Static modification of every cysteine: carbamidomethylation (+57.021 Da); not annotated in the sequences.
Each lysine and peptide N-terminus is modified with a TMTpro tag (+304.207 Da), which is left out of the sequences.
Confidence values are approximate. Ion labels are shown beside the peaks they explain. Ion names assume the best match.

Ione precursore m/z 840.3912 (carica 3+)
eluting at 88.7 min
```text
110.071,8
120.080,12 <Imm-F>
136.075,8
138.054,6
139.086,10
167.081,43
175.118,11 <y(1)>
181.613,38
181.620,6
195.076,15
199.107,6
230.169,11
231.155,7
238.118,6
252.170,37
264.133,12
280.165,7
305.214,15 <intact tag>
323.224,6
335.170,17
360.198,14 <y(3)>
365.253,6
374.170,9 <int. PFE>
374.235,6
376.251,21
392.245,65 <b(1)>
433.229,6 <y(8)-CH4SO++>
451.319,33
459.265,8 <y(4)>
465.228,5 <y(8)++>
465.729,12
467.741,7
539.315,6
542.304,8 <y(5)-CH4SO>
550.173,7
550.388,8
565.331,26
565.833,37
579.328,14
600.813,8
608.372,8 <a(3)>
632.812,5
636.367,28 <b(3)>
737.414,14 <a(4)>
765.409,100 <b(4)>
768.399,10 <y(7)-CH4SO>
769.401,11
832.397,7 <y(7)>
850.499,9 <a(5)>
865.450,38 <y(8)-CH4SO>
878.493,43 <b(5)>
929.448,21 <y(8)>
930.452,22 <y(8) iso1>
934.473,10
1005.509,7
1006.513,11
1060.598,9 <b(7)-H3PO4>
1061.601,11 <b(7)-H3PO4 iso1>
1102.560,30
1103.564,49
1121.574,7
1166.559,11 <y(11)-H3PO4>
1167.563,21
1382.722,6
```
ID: SPFEIIS[Phospho]PPAS[Phospho]PPEM[Oxidation]VGQR
Confidence in the match: 99%
Calculated mass: 2518.1541 Da | Precursor error: -0.9 ppm | Explained intensity: 45% | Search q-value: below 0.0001 | Source protein: Microtubule-associated protein 1A (MAP1A, P78559) | Species: Homo sapiens | Stretches of unproven order: P2-F3, I6-S11, P13-M15, G17-Q18

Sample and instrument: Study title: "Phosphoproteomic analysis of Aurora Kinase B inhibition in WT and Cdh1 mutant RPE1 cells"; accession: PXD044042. Sample species: Homo sapiens. Proteolysis: trypsin. MS/MS on Orbitrap Eclipse, fragmentation by HCD.